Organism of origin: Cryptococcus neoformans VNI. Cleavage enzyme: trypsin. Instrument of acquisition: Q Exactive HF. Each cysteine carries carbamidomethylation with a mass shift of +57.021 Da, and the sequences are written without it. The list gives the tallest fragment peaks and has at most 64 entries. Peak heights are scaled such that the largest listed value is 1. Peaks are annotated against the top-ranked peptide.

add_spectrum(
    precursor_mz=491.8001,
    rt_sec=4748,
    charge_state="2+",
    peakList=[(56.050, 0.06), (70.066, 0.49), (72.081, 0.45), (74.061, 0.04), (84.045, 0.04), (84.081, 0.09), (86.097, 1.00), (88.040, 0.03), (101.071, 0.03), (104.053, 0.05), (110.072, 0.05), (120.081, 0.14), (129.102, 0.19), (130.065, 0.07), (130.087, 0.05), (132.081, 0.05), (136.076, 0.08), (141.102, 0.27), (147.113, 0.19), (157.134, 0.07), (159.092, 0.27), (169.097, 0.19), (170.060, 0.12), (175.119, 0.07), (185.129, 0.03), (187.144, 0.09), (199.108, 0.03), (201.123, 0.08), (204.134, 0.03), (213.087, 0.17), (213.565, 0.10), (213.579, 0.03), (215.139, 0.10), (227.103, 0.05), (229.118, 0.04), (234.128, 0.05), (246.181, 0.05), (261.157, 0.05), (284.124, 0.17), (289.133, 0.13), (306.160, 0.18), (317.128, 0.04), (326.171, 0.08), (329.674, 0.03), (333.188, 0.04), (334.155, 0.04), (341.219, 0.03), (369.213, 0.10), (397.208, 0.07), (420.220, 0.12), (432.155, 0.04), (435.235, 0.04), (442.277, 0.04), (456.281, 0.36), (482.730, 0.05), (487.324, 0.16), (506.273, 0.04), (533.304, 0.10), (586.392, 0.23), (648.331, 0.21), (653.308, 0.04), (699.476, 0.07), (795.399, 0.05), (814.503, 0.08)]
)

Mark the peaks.
147.113: y1 +K
246.181: y2 +V
487.324: y5 +GAL
586.392: y6 +V
699.476: y7 +I
814.503: y8 +D
456.281: y9++ +P
169.097: b2 +AP
284.124: b3 +D
397.208: b4 +I
129.102: y1-H2O
130.087: y1-NH3
141.102: a2
369.213: a4
157.134: internal AL-CO
185.129: internal AL
201.123: internal DI-CO
213.087: internal PD
229.118: internal DI
326.171: internal PDI
341.219: internal IVGA
70.066: Imm-P
72.081: Imm-V
84.081: Imm-K-NH3
86.097: Imm-L/I
88.040: Imm-D

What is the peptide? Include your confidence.
APDIVGALVK
Conf.: 99%